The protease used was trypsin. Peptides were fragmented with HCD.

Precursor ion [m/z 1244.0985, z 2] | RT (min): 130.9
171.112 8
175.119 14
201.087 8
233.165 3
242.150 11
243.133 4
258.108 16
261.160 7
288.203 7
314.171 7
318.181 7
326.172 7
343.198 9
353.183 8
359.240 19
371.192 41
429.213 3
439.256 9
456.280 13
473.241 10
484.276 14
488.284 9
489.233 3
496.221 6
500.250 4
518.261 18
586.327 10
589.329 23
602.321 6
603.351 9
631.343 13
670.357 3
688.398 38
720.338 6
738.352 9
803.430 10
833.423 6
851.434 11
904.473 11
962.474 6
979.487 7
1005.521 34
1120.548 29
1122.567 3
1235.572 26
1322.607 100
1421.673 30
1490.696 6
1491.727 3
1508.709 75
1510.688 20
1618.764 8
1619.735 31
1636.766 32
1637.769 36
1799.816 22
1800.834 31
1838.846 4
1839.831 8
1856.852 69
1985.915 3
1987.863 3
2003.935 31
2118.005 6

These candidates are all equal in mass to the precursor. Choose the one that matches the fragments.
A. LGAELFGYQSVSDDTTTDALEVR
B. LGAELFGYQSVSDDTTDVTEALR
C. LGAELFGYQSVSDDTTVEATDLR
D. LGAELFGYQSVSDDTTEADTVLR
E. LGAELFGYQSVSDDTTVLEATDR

Pick B, LGAELFGYQSVSDDTTDVTEALR. Count of matched b and y ions: 20 for A, 24 for B, 21 for C, 22 for D and 20 for E.

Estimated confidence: 99%
Matched peaks: 171.112 = b2; 175.119 = y1; 201.087 = internal AE; 233.165 = internal LF-CO; 242.150 = b3; 243.133 = internal EL; 258.108 = internal GAE; 261.160 = internal LF; 288.203 = y2; 314.171 = internal AEL; 318.181 = internal LFG; 343.198 = a4; 353.183 = b4-H2O; 359.240 = y3; 371.192 = b4; 456.280 = a5; 484.276 = b5; 488.284 = y4; 496.221 = internal FGYQ; 589.329 = y5; 603.351 = a6; 631.343 = b6; 670.357 = b7-H2O; 688.398 = y6; 803.430 = y7; 833.423 = b8-H2O; 851.434 = b8; 904.473 = y8; 979.487 = b9; 1005.521 = y9; 1120.548 = y10; 1235.572 = y11; 1322.607 = y12; 1421.673 = y13; 1490.696 = y14-H2O; 1508.709 = y14; 1618.764 = y15-H2O; 1619.735 = y15-NH3; 1636.766 = y15; 1637.769 = y15 isotope; 1838.846 = y17-H2O; 1839.831 = y17-NH3; 1856.852 = y17; 1985.915 = y18-H2O; 2003.935 = y18